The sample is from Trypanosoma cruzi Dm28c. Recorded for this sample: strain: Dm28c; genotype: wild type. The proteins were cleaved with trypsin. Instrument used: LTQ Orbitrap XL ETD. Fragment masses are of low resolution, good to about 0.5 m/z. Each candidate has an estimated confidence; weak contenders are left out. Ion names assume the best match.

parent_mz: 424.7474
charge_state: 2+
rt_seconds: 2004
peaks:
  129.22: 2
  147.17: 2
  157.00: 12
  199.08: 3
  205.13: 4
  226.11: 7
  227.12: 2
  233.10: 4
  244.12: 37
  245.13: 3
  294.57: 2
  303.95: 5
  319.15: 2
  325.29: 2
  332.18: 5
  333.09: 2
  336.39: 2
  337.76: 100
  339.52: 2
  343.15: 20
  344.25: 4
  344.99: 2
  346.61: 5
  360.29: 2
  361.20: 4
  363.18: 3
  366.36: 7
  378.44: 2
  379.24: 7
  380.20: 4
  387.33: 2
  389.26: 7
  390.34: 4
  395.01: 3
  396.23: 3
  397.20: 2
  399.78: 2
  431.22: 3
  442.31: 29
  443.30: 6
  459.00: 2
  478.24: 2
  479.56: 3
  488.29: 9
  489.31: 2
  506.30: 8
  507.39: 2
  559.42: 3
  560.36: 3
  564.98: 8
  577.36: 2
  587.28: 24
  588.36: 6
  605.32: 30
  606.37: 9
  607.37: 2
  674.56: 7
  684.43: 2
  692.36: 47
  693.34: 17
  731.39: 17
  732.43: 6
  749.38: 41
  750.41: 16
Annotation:
337.76  y6-H2O^2+
692.36  y6
749.38  y7
244.12  y2 or b3
605.32  y5
442.31  y4
587.28  b6-H2O
343.15  y3
693.34  y6 M+1
731.39  y7-H2O
750.41  y7 M+1
157.00  b2
606.37  y5 M+1
488.29  b5-H2O
506.30  b5
443.30  y4 M+1
478.24  a5
489.31  b5-H2O M+1
507.39  b5 M+1
Proposed peptide: VGSYVVPK
ID confidence: 0.99
Close rivals: none
Precursor error: -0.1 ppm
Matched intensity: 73%
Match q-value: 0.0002
From protein: Sterol 14-alpha demethylase (CYP51, Q7Z1V1)
Location: 369-376
Species: Trypanosoma cruzi
Neutral mass: 847.480 Da